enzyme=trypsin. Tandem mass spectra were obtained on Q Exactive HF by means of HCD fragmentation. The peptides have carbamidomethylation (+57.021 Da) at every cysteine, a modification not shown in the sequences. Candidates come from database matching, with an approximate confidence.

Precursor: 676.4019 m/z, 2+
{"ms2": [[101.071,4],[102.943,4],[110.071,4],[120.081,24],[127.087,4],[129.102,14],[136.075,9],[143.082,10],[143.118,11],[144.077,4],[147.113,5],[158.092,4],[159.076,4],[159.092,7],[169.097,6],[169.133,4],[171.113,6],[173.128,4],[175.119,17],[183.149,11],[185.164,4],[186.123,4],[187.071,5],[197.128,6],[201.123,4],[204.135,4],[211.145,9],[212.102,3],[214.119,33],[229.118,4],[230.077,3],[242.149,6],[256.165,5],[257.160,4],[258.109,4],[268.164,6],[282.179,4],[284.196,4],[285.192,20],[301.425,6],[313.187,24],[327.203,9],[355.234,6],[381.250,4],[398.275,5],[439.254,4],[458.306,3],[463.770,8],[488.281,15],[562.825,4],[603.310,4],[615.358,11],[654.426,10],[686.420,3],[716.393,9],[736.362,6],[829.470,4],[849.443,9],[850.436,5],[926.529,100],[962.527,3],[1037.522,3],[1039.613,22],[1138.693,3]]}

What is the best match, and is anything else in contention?
1) AAAVLPILDLAQ[+0.9840]R | 98%

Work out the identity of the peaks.
b_2: 143.082
int AV-CO: 143.118
y_1-NH3: 158.092
int AV: 171.113
y_1: 175.119
int LP-CO: 183.149
a_3: 186.123
int LD-CO: 201.123
int LP: 211.145
b_3: 214.119
int LD: 229.118
int AAV: 242.149
int AVL: 284.196
a_4: 285.192
b_4: 313.187
int AAVL: 355.234
int AVLP: 381.250
int PILD: 439.254
y_8²⁺: 463.770
y_4: 488.281
y_5: 603.310
y_6: 716.393
y_7: 829.470
y_8: 926.529
y_9: 1039.613
y_10: 1138.693

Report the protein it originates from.
NADH dehydrogenase [ubiquinone] flavoprotein 2, mitochondrial (NDUFV2, A0A9L0RXB1), residues 91 to 103.

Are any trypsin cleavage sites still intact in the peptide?
Missed cleavages: none.

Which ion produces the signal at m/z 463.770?
Peak at m/z 463.770, assigned y_8²⁺: the last 8 residues (PILDLAQR), charge 2+.

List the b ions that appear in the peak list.
b2, b3 and b4.